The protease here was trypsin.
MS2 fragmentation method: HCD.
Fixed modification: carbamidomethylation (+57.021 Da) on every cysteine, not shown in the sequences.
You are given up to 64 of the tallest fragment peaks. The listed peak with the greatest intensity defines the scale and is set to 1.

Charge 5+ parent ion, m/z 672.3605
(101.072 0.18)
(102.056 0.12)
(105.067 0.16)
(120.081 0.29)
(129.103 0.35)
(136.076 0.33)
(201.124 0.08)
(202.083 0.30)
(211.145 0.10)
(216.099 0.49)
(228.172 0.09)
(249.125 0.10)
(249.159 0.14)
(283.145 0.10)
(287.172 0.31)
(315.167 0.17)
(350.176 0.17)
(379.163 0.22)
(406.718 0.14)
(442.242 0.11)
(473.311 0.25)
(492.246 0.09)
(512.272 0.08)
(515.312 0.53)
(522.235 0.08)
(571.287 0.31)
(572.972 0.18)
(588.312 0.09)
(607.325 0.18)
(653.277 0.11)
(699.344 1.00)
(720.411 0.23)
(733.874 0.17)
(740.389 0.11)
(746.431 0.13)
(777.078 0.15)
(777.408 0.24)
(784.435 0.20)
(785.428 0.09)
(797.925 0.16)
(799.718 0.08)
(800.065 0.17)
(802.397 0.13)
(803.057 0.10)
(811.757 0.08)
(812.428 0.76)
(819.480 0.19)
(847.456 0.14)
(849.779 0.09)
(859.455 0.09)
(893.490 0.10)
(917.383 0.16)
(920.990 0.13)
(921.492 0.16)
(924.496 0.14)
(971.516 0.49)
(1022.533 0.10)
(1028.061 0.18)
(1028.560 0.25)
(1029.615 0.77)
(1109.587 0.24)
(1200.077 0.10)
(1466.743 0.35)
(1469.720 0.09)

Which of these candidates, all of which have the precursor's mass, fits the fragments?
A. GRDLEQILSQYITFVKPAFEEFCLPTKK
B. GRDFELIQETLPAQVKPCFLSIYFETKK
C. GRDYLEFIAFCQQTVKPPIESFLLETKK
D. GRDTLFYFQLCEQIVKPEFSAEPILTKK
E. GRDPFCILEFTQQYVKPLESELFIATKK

Chosen: A (GRDLEQILSQYITFVKPAFEEFCLPTKK). Matched b and y ions by option: 19 for A, 1 for B, 0 for C, 0 for D and 0 for E.

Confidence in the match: 99%
Annotation: b6 (699.344), b7 (812.428), internal SQ (216.099), y16^2 (971.516), y12 (1466.743), y1-H2O (129.103), immonium Y (136.076), b5 (571.287), immonium F (120.081), y4 (473.311), y17^2+i (1028.560), y18^2 (1109.587), internal SQY (379.163), a7 (784.435), immonium Q (101.072), y17^2 (1028.061), y12^2 (733.874), b6^2 (350.176), y15^2+i (921.492), y13^2 (797.925), y14^2 (847.456), b7^2 (406.718), y6 (746.431), y15^2 (920.990), immonium E (102.056), b4 (442.242), internal TF (249.125), internal LP (211.145), y7 (893.490), y8 (1022.533), internal LSQY (492.246), internal VK (228.172), internal LS (201.124), y20^3 (811.757)